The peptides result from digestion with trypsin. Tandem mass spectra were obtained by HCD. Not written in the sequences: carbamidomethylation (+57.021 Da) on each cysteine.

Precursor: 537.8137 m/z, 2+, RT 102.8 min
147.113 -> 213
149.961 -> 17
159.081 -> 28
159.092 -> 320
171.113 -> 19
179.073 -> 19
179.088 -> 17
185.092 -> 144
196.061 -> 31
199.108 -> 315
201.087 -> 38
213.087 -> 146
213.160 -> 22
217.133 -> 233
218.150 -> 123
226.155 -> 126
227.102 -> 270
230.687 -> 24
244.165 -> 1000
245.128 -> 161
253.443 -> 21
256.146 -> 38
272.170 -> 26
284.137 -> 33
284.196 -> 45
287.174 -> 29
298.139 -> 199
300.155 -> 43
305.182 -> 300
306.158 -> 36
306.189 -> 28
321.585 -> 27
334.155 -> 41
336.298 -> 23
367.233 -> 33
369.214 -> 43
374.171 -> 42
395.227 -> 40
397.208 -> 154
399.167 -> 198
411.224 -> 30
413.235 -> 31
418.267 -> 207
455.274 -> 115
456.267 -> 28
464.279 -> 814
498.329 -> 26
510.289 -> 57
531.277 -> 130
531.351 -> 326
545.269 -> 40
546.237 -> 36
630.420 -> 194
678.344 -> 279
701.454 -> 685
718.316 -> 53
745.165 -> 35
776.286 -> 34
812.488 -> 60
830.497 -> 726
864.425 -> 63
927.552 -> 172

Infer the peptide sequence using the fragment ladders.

The precursor ion at m/z 537.8137 carries charge 2+, so its neutral mass is 1073.613 Da.

The y-ion series, read from the C-terminus, with a start of 19.018 (water plus a proton):
y1 147.113: +128.095 = K
y2 218.150: +71.037 = A
y3 305.182: +87.032 = S
y4 418.267: +113.085 = L/I
y5 531.351: +113.084 = L/I
y6 630.420: +99.069 = V
y7 701.454: +71.034 = A
y8 830.497: +129.043 = E
y9 927.552: +97.055 = P
Subtracting the last y ion from MH+: 147.07 = F

b ions in order from the N-terminus, measured from a proton (1.007):
b2 245.128: +244.121 = a gap that could be F + P, or L/I + M
b3 374.171: +129.043 = E

Result: FPEAVLLSAK, 1073.612 Da (calculated). The masses do not tell L from I, so that choice is not read from the ladders.

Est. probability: 0.99
Assigned peaks: y1 147.113, AV internal 171.113, PE-CO internal 199.108, EA internal 201.087, VL internal 213.160, a2 217.133, y2 218.150, PE internal 227.102, b2 245.128, AVL internal 284.196, y3-H2O 287.174, PEA internal 298.139, EAV internal 300.155, y3 305.182, b3 374.171, PEAV internal 397.208, y4 418.267, y9-H2O++ 455.274, y9++ 464.279, PEAVL internal 510.289, y5 531.351, y6 630.420, y7 701.454, y8-H2O 812.488, y8 830.497, y9 927.552
Likely co-fragmented peptide: DPWFTADPK/2 at m/z 538.75, with b2 213.087, y2 244.165, b3 399.167, y5 531.277, b4 546.237, y6 678.344, b6 718.316, y7 864.425